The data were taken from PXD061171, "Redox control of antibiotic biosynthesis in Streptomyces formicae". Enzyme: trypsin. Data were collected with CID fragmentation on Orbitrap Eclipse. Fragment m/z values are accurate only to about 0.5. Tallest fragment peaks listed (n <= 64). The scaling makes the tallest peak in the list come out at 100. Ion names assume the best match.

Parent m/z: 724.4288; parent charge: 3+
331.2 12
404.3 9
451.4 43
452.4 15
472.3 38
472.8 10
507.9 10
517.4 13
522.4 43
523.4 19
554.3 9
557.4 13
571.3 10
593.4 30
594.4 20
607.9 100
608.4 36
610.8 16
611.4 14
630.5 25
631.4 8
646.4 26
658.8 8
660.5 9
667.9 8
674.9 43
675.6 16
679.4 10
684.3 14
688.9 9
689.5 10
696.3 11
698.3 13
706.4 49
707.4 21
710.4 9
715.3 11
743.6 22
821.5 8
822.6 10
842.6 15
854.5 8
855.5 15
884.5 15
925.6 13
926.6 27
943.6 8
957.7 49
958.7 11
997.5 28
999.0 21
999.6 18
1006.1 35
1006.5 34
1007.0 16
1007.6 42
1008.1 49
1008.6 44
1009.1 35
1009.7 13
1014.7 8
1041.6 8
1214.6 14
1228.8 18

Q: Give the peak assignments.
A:
331.2: y2 +RR
943.6: y8
472.3: y8(2+)
1214.6: y11 +GVD
607.9: y11(2+)
884.5: y16(2+)
404.3: b1 +[+304.2071]-V
630.5: b3 +LL
743.6: b4 +L
842.6: b5 +V
957.7: b6 +D
1014.7: b7 +G
557.4: b8(2+) +V
1228.8: b9 +D
679.4: b10(2+) +E
999.0: b16(2+)
684.3: y6-NH3
1041.6: y9-NH3
517.4: b2 or y4
631.4: b3+i
958.7: b6+i

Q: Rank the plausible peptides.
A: [+304.2071]-VLLLVDGVDELLAGERR 0.99